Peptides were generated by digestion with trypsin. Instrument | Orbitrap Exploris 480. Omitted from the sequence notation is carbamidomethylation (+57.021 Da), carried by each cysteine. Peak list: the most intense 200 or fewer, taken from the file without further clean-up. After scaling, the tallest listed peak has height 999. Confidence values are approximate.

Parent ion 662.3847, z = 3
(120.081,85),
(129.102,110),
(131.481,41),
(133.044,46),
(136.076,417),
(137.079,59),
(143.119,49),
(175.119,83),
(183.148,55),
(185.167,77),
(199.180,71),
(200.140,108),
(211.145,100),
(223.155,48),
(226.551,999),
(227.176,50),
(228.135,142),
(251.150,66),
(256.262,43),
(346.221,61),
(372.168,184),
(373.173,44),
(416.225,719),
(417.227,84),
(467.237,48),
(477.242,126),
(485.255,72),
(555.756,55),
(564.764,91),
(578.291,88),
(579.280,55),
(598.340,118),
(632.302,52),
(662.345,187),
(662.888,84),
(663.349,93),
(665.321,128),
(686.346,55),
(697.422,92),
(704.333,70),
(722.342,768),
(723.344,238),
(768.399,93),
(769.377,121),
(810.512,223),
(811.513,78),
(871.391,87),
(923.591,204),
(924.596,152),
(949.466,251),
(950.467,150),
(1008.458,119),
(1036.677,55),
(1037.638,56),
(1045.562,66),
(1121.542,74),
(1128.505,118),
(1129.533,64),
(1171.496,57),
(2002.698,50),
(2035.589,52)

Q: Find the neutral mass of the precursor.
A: In daltons, 1984.132, from (m/z − 1.00728) × 3.

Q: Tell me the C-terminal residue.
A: R, arginine.

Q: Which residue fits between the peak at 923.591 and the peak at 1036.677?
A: The interval measures 113.086 and matches leucine or isoleucine (L/I), residue mass 113.084.

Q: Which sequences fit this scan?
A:
1) LVKNELLLINIGSTSTGGR, probability 0.99

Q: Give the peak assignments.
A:
y1 175.119
y5 477.242
y6 578.291
y7 665.321
y8 722.342
y10 949.466
b6 697.422
b7 810.512
b8 923.591
b9 1036.677
y8-H2O 704.333
a2 185.167
y8 13C 723.344
b7 13C 811.513
b8 13C 924.596
y10 13C 950.467